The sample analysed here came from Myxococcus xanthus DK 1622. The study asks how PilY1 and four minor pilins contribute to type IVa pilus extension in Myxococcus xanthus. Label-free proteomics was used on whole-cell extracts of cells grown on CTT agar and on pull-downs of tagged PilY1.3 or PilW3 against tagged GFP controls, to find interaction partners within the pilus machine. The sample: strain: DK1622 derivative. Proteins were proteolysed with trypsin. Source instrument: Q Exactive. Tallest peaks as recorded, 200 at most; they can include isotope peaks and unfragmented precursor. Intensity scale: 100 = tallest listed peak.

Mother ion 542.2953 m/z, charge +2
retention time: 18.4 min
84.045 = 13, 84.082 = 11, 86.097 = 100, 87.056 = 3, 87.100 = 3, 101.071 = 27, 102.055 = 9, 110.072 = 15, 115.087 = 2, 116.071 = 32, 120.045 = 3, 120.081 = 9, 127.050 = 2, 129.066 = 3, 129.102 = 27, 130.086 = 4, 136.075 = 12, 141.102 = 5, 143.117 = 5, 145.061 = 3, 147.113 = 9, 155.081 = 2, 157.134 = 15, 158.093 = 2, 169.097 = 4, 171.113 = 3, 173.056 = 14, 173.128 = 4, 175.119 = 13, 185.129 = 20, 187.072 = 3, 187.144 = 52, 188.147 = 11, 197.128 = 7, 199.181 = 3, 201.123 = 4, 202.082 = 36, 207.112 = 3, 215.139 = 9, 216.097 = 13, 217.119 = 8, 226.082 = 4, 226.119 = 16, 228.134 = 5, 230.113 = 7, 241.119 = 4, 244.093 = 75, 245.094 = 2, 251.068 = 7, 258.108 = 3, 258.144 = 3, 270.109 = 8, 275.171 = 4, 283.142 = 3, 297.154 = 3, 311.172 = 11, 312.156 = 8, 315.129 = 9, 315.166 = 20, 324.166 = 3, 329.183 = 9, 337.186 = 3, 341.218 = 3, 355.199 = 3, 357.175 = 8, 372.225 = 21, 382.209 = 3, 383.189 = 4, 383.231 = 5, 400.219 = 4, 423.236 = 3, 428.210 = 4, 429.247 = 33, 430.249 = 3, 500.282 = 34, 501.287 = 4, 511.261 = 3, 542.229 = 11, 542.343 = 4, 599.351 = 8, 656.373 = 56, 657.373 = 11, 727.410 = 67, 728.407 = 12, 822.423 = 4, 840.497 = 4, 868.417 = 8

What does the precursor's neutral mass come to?
Result 1082.576 Da; calc: (m/z − 1.00728) × 2.

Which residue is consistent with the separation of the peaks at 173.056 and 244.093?
The gap comes to 71.037. The residue that fits is alanine (A), residue mass 71.037.

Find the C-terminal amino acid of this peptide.
K, that is, lysine.

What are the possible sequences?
{"GDALAGVAGPQK": 0.99}

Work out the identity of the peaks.
147.113: y1+ | 275.171: y2+ | 372.225: y3+ | 429.247: y4+ | 500.282: y5+ | 599.351: y6+ | 656.373: y7+ | 727.410: y8+ | 840.497: y9+ | 173.056: b2+ | 244.093: b3+ | 357.175: b4+ | 428.210: b5+ | 129.102: y1-H2O+ | 130.086: y1-NH3+ | 258.144: y2-NH3+ | 355.199: y3-NH3+ | 226.082: b3-H2O+ | 145.061: a2+ | 216.097: a3+ | 329.183: a4+ | 400.219: a5+ | 129.066: int(AG) | 143.117: int(VA-CO) | 155.081: int(GP) | 157.134: int(AL-CO) | 171.113: int(VA) | 185.129: int(AL) | 187.072: int(DA) | 226.119: int(PQ) | 228.134: int(AGV) | 283.142: int(GPQ) | 341.218: int(LAGV) | 84.045: immonium Q-NH3 | 84.082: immonium K-NH3 | 86.097: immonium L/I | 101.071: immonium Q | 87.100: immonium L/I iso1 | 245.094: b3+ iso1 | 430.249: y4+ iso1 | 501.287: y5+ iso1 | 657.373: y7+ iso1 | 728.407: y8+ iso1

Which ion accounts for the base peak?
m/z 86.097 corresponds to immonium L/I, i.e. the immonium ion of leucine or isoleucine.